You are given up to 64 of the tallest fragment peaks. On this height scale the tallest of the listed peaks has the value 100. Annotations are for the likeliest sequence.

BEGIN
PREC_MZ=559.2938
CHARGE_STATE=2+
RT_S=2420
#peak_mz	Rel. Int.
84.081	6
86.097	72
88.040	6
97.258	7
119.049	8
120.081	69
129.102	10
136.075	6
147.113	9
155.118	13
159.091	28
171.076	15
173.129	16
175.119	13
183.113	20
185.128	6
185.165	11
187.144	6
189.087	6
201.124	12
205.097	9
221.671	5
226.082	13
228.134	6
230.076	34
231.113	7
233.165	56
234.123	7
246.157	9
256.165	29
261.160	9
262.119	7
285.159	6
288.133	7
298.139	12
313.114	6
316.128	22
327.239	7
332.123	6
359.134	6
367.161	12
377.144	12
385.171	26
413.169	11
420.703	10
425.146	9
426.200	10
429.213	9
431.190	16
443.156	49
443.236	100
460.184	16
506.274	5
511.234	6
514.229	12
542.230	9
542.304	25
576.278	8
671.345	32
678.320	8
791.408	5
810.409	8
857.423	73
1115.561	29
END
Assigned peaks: 443.236 is y5; 857.423 is y8; 86.097 is immonium L/I; 120.081 is immonium F; 233.165 is a2; 671.345 is y7; 159.091 is immonium W; 542.304 is y6; 316.128 is int. WE; 175.119 is y1; 420.703 is y8-NH3^2; 261.160 is b2; 429.213 is y8^2; 576.278 is b4; 288.133 is int. WE-CO
Candidates:
  FIWEVPGGGR [98%]
Chemical formula: C53H76N14O13; Calculated monoisotopic mass: 1116.5716 Da; Explained intensity: 48%; Backbone bonds with an ion: 5 of 9; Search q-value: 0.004; Precursor neutral mass: 1116.573 Da; Order not fixed by the main ion series: F1-I2, P6-G9

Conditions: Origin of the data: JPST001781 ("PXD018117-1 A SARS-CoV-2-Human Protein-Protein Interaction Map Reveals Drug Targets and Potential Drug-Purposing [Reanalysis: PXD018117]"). Tagged SARS-CoV-2 proteins expressed in human cells, affinity purified with interacting host proteins, digested and analysed by LC-MS/MS on a Q Exactive Plus; results processed with MaxQuant. Peptides were produced with trypsin as the protease. MS/MS acquired on Q Exactive Plus.